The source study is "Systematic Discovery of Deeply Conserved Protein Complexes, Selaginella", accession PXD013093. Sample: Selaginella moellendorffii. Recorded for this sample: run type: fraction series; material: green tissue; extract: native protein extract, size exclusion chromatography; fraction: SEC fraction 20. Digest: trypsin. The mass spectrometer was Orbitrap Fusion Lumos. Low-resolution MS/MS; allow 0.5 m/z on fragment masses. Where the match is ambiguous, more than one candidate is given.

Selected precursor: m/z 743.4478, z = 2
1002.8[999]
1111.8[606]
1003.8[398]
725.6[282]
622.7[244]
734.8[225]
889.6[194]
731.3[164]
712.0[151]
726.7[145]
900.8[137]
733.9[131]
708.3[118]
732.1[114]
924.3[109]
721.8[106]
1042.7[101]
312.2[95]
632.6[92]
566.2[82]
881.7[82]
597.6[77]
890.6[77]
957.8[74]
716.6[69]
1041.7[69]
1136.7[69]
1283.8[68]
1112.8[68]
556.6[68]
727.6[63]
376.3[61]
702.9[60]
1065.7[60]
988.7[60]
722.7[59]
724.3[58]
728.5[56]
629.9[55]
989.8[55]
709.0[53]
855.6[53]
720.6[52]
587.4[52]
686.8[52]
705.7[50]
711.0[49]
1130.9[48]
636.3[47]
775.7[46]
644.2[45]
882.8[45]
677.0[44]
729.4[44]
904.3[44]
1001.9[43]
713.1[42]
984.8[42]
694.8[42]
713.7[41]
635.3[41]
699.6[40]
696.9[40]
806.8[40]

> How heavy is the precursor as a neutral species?
Taking the proton mass 1.00728 off the m/z and then multiplying by 2 gives 1484.881 Da.

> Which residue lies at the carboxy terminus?
Lysine, i.e. K.

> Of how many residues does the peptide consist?
A total of 14 residues.

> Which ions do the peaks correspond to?
y10 = 1002.8; y11^2 +K = 566.2; y12^2 +L = 622.7; y6-17 = 587.4; b10-17 = 1065.7; precursor-18^2 = 734.8; y10 isotope = 1003.8

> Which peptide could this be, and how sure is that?
1. LELKPVTTISGTVK	0.98

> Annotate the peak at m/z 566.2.
m/z 566.2 is labelled y11^2, which refers to the last 11 residues (KPVTTISGTVK), charge 2+.

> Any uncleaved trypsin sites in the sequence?
Missed sites: 0.